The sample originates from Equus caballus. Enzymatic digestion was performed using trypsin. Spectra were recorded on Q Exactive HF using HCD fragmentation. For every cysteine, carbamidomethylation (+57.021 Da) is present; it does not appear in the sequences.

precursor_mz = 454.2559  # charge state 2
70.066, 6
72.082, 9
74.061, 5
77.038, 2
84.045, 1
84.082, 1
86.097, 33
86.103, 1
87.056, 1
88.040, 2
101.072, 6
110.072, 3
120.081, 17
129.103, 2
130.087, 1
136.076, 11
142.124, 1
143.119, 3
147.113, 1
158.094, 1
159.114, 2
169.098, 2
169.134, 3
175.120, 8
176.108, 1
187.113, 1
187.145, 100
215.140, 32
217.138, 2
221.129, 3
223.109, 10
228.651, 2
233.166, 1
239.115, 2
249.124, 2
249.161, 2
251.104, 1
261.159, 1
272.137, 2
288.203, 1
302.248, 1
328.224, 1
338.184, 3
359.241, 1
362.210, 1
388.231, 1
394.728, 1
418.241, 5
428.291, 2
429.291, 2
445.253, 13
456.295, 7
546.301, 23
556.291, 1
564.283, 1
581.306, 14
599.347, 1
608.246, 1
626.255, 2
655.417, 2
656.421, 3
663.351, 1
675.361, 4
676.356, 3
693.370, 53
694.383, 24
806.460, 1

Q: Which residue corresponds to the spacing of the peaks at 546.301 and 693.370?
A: Observed difference: 147.069. Matching residue: phenylalanine (F). Residue mass: 147.068.

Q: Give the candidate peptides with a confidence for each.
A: {"TLFKENR": 0.85, "other": 0.15}

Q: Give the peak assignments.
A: 74.061 a(1); 84.045 imm E-H2O; 84.082 imm K-NH3; 86.097 imm L/I; 87.056 imm N; 120.081 imm F; 158.094 y(1)-NH3; 175.120 y(1); 187.145 a(2); 215.140 b(2); 233.166 internal LF-CO; 261.159 internal LF; 272.137 y(2)-NH3; 338.184 y(5)-H2O 2+; 362.210 b(3); 394.728 y(6)-H2O 2+; 445.253 p-H2O 2+; 546.301 y(4); 675.361 y(5)-H2O; 693.370 y(5); 806.460 y(6)

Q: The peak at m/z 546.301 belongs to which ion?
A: The peak at m/z 546.301 is assigned to y(4), which represents the last 4 residues (KENR), charge 1+.